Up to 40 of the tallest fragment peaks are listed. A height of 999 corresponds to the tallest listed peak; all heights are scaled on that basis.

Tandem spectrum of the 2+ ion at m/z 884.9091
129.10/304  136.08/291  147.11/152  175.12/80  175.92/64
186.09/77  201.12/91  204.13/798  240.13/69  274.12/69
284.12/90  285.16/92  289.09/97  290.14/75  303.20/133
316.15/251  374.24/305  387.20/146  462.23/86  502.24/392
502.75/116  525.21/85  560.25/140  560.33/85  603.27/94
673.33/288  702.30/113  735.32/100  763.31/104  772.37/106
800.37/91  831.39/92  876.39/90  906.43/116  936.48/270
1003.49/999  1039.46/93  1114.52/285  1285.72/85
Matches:
  SDLALTEYLC[+57.0215]TPDDR | near certain
Modified residues: carbamidomethylation on C10
Formula: C74H117N19O29S
Calculated monoisotopic mass: 1767.7985 Da
Precursor error: +2.9 ppm
Matched intensity: 15%
Bonds covered: 7 of 14
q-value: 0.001
Annotation:
m/z 175.12: y1
m/z 290.14: y2
m/z 603.27: y5
m/z 763.31: y6
m/z 876.39: y7
m/z 1039.46: y8
m/z 316.15: b3
m/z 136.08: Imm-Y

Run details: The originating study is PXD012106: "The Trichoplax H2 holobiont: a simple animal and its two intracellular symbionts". Derived from Trichoplax sp. H2. Conditions of this sample: material: whole animals. The digest was prepared with trypsin. The mass spectrometer used was Q Exactive, with HCD as the fragmentation method.